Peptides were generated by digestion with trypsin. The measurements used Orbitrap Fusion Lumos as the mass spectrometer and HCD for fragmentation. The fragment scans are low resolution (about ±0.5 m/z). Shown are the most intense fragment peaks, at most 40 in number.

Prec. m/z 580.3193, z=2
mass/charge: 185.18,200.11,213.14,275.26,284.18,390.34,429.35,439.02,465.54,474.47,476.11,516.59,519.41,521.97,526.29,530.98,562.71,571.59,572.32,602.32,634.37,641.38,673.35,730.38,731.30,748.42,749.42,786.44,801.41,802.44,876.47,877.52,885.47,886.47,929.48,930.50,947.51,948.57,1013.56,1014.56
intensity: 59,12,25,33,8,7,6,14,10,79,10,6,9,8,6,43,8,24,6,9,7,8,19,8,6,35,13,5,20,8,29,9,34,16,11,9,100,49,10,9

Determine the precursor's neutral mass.
Neutral mass = 2 × (m/z − 1.00728) = 1158.624 Da.

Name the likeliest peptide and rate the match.
VIAKNDEDKK
ID confidence: 99%
Next best: none in contention

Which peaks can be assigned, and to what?
185.18: a2
213.14: b2
275.26: y2
284.18: b3
390.34: y3
439.02: y7 2+
474.47: y8 2+
519.41: y4
521.97: y9-H2O 2+
526.29: b5
530.98: y9 2+
571.59: parent-H2O 2+
634.37: y5
641.38: b6
730.38: y6-H2O
748.42: y6
749.42: y6 M+1
876.47: y7
877.52: y7 M+1
885.47: b8
886.47: b8 M+1
929.48: y8-H2O
947.51: y8
948.57: y8 M+1
1013.56: b9